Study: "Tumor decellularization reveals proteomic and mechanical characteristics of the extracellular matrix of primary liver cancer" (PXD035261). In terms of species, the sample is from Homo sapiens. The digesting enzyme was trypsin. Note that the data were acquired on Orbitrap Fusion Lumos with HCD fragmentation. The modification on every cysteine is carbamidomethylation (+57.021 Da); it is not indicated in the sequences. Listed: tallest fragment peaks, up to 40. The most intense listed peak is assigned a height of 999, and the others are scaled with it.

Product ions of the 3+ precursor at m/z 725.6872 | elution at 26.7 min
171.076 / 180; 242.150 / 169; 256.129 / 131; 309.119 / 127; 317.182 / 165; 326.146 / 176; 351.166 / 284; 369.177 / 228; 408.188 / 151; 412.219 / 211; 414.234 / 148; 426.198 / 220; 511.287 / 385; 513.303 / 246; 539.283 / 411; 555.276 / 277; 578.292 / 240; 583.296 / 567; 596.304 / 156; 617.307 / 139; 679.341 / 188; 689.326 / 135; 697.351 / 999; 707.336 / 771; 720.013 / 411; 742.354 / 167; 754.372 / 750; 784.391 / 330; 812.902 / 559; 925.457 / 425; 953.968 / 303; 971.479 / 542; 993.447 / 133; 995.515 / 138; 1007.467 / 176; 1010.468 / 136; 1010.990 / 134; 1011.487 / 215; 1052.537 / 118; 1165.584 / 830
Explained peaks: 317.18 y3 +P(ox)GK, 414.23 y4 +P, 697.35 y7 +P(ox)P(ox)G, 754.37 y8 +G, 995.52 y10 +P(ox)K, 1052.54 y11 +G, 1165.58 y12 +P(ox), 583.30 y12^2+, 784.39 y16^2+, 812.90 y17^2+ +G, 925.46 y19^2+ +PQ, 953.97 y20^2+ +G, 1010.99 y21^2+ +N, 326.15 b4, 1010.47 b11, 369.18 y8-NH3^2+, 309.12 b4-NH3, 993.45 b11-NH3, 720.01 precursor-NH3^3+, 171.08 internal-P(ox)G, 242.15 internal-P(ox)K, 256.13 internal-GPT, 412.22 internal-P(ox)GP(ox)K, 1011.49 y21^2+ isotope
Sequence: GPNGPQGPTGFP(ox)GP(ox)KGP(ox)P(ox)GPP(ox)GK
Estimated confidence: leaning
Other contenders: GPNGPQGPTGFP(ox)GP(ox)KGPP(ox)GP(ox)P(ox)GK (doubtful)